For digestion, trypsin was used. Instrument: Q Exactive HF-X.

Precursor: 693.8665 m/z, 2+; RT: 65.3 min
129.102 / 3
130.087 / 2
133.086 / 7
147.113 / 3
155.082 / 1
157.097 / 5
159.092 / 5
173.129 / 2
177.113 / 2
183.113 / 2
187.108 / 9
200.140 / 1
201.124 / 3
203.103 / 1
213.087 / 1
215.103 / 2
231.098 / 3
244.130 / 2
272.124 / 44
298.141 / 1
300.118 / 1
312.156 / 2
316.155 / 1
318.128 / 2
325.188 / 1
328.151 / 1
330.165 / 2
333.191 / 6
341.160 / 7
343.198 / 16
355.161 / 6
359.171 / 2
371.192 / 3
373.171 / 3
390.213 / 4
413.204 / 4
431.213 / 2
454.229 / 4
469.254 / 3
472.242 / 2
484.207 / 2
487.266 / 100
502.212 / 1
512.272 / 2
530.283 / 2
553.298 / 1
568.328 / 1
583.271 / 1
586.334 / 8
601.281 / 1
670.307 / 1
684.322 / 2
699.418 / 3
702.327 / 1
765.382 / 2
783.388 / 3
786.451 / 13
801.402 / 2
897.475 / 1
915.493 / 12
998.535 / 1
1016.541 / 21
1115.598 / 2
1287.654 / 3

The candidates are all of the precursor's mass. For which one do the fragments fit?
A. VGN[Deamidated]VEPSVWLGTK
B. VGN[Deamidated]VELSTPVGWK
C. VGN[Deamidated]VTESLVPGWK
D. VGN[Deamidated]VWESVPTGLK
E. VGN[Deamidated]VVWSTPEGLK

Candidate C. Matched b and y ions stand at 9 for A, 11 for B, 17 for C, 7 for D and 7 for E.

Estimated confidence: confident
Fragment ions: 129.102 a2, 130.087 y1-NH3, 147.113 y1, 155.082 int(PG), 157.097 b2, 159.092 immonium W, 173.129 int(VT-CO), 183.113 int(VT-H2O), 187.108 int(N[Deamidated]V-CO), 201.124 int(VT), 203.103 int(TE-CO), 213.087 int(TE-H2O), 215.103 int(N[Deamidated]V), 231.098 int(TE), 244.130 a3, 272.124 b3, 300.118 int(TES-H2O), 312.156 int(VTE-H2O), 318.128 int(TES), 330.165 int(VTE), 333.191 y2, 341.160 int(PGW), 343.198 a4, 371.192 b4, 373.171 int(GN[Deamidated]VT), 390.213 y3, 431.213 int(TESL), 454.229 b5-H2O, 469.254 y4-H2O, 472.242 b5, 487.266 y4, 583.271 b6-H2O, 586.334 y5, 601.281 b6, 670.307 b7-H2O, 699.418 y6, 783.388 b8-H2O, 786.451 y7, 801.402 b8, 897.475 y8-H2O, 915.493 y8, 998.535 y9-H2O, 1016.541 y9, 1115.598 y10, 1287.654 y12